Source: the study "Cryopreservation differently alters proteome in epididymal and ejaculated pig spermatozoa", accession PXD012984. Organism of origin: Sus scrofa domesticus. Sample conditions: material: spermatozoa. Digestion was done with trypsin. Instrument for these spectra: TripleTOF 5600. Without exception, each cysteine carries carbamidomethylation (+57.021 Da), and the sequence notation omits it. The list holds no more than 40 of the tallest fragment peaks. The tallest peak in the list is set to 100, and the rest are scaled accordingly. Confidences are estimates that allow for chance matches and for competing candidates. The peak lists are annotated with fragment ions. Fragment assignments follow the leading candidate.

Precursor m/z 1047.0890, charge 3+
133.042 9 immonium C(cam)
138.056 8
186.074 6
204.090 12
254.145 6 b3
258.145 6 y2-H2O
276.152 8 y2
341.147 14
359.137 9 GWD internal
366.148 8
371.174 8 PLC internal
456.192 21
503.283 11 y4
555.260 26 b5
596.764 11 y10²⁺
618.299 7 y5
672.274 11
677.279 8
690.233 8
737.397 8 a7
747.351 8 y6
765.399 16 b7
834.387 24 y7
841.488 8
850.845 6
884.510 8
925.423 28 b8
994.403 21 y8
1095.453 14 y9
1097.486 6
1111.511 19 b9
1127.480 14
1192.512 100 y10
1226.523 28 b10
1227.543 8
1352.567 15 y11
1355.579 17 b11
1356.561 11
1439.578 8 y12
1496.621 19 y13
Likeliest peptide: VPGWDPLCWDECQGSCPTCSEDNLEK - 98%
Modified residues: only the fixed ones | Molecular formula: C130H191N35O48S4 | Calculated monoisotopic mass: 3138.2464 Da | Intensity explained: 73% | Bond coverage: 18 of 25 | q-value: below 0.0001 | Observed mass: 3138.245 Da